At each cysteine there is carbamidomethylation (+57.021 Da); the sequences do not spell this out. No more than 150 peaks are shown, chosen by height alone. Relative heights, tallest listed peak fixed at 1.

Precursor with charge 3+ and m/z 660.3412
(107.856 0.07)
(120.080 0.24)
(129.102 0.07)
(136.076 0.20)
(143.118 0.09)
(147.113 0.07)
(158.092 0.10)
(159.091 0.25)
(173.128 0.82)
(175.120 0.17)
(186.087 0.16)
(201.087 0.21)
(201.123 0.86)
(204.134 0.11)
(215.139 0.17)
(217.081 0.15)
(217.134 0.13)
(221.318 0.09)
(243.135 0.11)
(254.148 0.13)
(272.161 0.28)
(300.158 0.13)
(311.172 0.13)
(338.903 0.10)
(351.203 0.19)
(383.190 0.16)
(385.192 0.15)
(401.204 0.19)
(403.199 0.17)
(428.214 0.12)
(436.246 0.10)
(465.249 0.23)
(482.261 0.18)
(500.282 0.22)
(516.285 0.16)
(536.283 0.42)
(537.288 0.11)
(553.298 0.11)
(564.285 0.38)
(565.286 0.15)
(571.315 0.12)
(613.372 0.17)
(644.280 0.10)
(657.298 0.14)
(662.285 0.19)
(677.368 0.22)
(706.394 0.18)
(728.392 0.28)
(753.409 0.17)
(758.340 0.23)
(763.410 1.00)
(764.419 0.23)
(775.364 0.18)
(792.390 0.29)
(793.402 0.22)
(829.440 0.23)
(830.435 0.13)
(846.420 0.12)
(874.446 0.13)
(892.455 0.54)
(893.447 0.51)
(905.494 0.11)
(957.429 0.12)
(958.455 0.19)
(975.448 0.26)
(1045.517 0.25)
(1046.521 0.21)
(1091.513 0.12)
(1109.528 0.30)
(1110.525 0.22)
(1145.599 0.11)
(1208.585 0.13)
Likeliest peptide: SLAEVASIVSETDIELM[Oxidation]R
Confidence: 99%
Elemental formula: C83H143N21O32S | Share of listed intensity explained: 48% | Bonds covered: 12 of 17 | Source protein: Vacuolar ATP synthase subunit d, putative (TGME49_259010, A0A125YPI1) | Organism: Toxoplasma gondii | Stretches of unproven order: S1-L2, S7-I8, S10-E11, E15-M17
Assignments: y1 at 175.120; y4 at 564.285; y5 at 677.368; y6 at 792.390; y7 at 893.447; y9 at 1109.528; y10 at 1208.585; b2 at 201.123; b3 at 272.161; b4 at 401.204; b5 at 500.282; b6 at 571.315; y1-17 at 158.092; y5-64 at 613.372; y6-64 at 728.392; y6-17 at 775.364; y7-64 at 829.440; y9-64 at 1045.517; y9-18 at 1091.513; b3-18 at 254.148; b4-18 at 383.190; b5-18 at 482.261; b6-18 at 553.298; b8-18 at 753.409; a2 at 173.128; int. AEV at 300.158; y4 isotope at 565.286; y9-64 isotope at 1046.521; y9 isotope at 1110.525

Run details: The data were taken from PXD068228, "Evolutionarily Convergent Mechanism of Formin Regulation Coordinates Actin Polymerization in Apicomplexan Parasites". The sample originates from Toxoplasma gondii ME49. Bead-bound proteins boiled in reducing buffer, partly separated on 12% Bis-Tris gel, Coomassie-stained, excised, reduced, alkylated, trypsin-digested in gel; 2 h C18 nanoLC on Orbitrap Eclipse, data-dependent HCD MS2. The sample: strain: ME49; extract: in-gel tryptic digest. The digesting enzyme was trypsin. Analysis was carried out on Orbitrap Eclipse.